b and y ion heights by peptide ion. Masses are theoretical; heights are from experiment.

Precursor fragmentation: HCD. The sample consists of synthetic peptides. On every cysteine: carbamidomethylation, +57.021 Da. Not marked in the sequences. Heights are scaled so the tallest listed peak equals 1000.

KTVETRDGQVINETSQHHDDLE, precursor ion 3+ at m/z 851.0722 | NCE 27
BEGIN PEAKS
• 148.060 — 146 (y1)
• 230.150 — 151 (b2)
• 261.145 — 166 (y2)
• 329.218 — 42 (b3)
• 376.171 — 33 (y3)
• 415.722 — 39 (b7++)
• 444.233 — 59 (b8++)
• 458.261 — 84 (b4)
• 490.707 — 50 (y8++)
• 508.262 — 457 (b9++)
• 541.231 — 132 (y9++)
• 557.796 — 1000 (b10++)
• 614.338 — 816 (b11++)
• 628.257 — 443 (y5)
• 671.360 — 394 (b12++)
• 719.316 — 195 (y12++)
• 735.881 — 548 (b13++)
• 765.316 — 292 (y6)
• 768.850 — 79 (y13++)
• 786.405 — 265 (b14++)
• 829.921 — 124 (b15++)
• 830.437 — 214 (b7)
• 861.390 — 101 (y15++)
• 893.375 — 99 (y7)
• 893.950 — 192 (b16++)
• 962.480 — 341 (b17++)
• 980.407 — 284 (y8)
• 996.954 — 55 (y17++)
• 1015.517 — 142 (b9)
• 1031.009 — 205 (b18++)
• 1047.478 — 143 (y18++)
• 1081.454 — 352 (y9)
• 1088.522 — 138 (b19++)
• 1111.999 — 171 (y19++)
• 1114.585 — 211 (b10)
• 1146.036 — 220 (b20++)
• 1161.533 — 532 (y20++)
• 1202.578 — 72 (b21++)
• 1210.497 — 174 (y10)
• 1212.057 — 713 (y21++)
• 1227.669 — 154 (b11)
• 1324.540 — 468 (y11)
• 1437.624 — 94 (y12)
END PEAKS

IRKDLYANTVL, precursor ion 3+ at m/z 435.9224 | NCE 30
BEGIN PEAKS
• 132.102 — 1000 (y1)
• 231.170 — 51 (y2)
• 257.161 — 18 (b4++)
• 270.192 — 52 (b2)
• 313.703 — 25 (b5++)
• 395.235 — 93 (b6++)
• 430.753 — 223 (b7++)
• 487.775 — 250 (b8++)
• 513.314 — 85 (b4)
• 538.298 — 342 (b9++)
• 626.398 — 72 (b5)
• 789.462 — 151 (b6)
• 860.499 — 166 (b7)
• 974.542 — 93 (b8)
• 1075.589 — 56 (b9)
END PEAKS

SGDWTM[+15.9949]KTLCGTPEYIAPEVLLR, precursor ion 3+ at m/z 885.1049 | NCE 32
BEGIN PEAKS
• 145.061 — 27 (b2)
• 175.119 — 124 (y1)
• 260.088 — 87 (b3)
• 288.203 — 24 (y2)
• 363.729 — 125 (y6++)
• 401.287 — 35 (y3)
• 446.167 — 34 (b4)
• 462.200 — 19 (b8++)
• 500.355 — 128 (y4)
• 547.215 — 47 (b5)
• 629.398 — 49 (y5)
• 650.369 — 87 (y11++)
• 677.792 — 26 (b12++)
• 694.250 — 38 (b6)
• 726.451 — 1000 (y6)
• 790.840 — 26 (b14++)
• 797.488 — 931 (y7)
• 822.345 — 25 (b7)
• 910.572 — 494 (y8)
• 923.393 — 63 (b8)
• 1036.477 — 79 (b9)
• 1073.635 — 341 (y9)
• 1196.507 — 30 (b10)
• 1202.678 — 129 (y10)
• 1253.529 — 30 (b11)
• 1299.731 — 501 (y11)
• 1354.577 — 95 (b12)
• 1457.800 — 29 (y13)
END PEAKS

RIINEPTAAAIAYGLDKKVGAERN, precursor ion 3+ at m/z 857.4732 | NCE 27
BEGIN PEAKS
• 133.061 — 101 (y1)
• 448.253 — 163 (b8++)
• 451.264 — 1000 (y8++)
• 483.772 — 563 (b9++)
• 519.291 — 578 (b10++)
• 546.263 — 278 (y5)
• 575.833 — 268 (b11++)
• 611.351 — 164 (b12++)
• 645.331 — 365 (y6)
• 675.362 — 277 (y12++)
• 710.881 — 563 (y13++)
• 773.426 — 306 (y7)
• 963.544 — 378 (b18++)
• 1013.078 — 253 (b19++)
• 1016.548 — 256 (y9)
• 1037.574 — 524 (b10)
• 1150.658 — 218 (b11)
• 1186.654 — 496 (y11)
• 1221.695 — 288 (b12)
• 1349.717 — 182 (y12)
• 1420.754 — 218 (y13)
END PEAKS

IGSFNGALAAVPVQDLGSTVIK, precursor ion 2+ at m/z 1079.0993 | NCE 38
BEGIN PEAKS
• 147.113 — 127 (y1)
• 171.113 — 198 (b2)
• 258.145 — 151 (b3)
• 260.197 — 240 (y2)
• 359.265 — 98 (y3)
• 460.313 — 182 (y4)
• 519.256 — 61 (b5)
• 547.345 — 171 (y5)
• 604.366 — 470 (y6)
• 647.315 — 130 (b7)
• 717.451 — 554 (y7)
• 760.399 — 42 (b8)
• 832.477 — 189 (y8)
• 960.536 — 151 (y9)
• 1059.604 — 34 (y10)
• 1156.657 — 1000 (y11)
• 1255.726 — 135 (y12)
• 1326.763 — 131 (y13)
• 1397.800 — 125 (y14)
• 1510.884 — 67 (y15)
END PEAKS

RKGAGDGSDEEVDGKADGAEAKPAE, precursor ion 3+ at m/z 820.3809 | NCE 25
BEGIN PEAKS
• 219.098 — 35 (y2)
• 316.150 — 804 (y3)
• 444.245 — 63 (y4)
• 515.282 — 110 (y5)
• 543.775 — 28 (y11++)
• 551.742 — 80 (b11++)
• 572.286 — 214 (y12++)
• 585.310 — 114 (b6)
• 601.276 — 99 (b12++)
• 629.799 — 53 (y13++)
• 644.325 — 39 (y6)
• 658.789 — 113 (b13++)
• 679.333 — 59 (y14++)
• 743.855 — 30 (y15++)
• 751.348 — 309 (b15++)
• 772.384 — 78 (y8)
• 786.866 — 150 (b16++)
• 808.376 — 96 (y16++)
• 844.380 — 309 (b17++)
• 844.391 — 309 (b9)
• 872.890 — 28 (b18++)
• 887.411 — 83 (y9)
• 908.409 — 87 (b19++)
• 937.916 — 78 (y19++)
• 958.448 — 161 (y10)
• 972.930 — 249 (b20++)
• 973.433 — 151 (b10)
• 1008.449 — 255 (b21++)
• 1072.496 — 1000 (b22++)
• 1102.476 — 57 (b11)
• 1143.564 — 24 (y12)
• 1201.544 — 58 (b12)
• 1258.591 — 37 (y13)
• 1316.571 — 95 (b13)
END PEAKS

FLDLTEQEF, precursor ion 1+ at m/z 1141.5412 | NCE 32
BEGIN PEAKS
• 166.086 — 172 (y1)
• 261.160 — 208 (b2)
• 295.129 — 35 (y2)
• 376.187 — 1000 (b3)
• 423.187 — 66 (y3)
• 489.271 — 58 (b4)
• 552.230 — 30 (y4)
• 590.318 — 96 (b5)
• 653.278 — 16 (y5)
• 719.361 — 47 (b6)
• 847.420 — 24 (b7)
• 976.462 — 13 (b8)
END PEAKS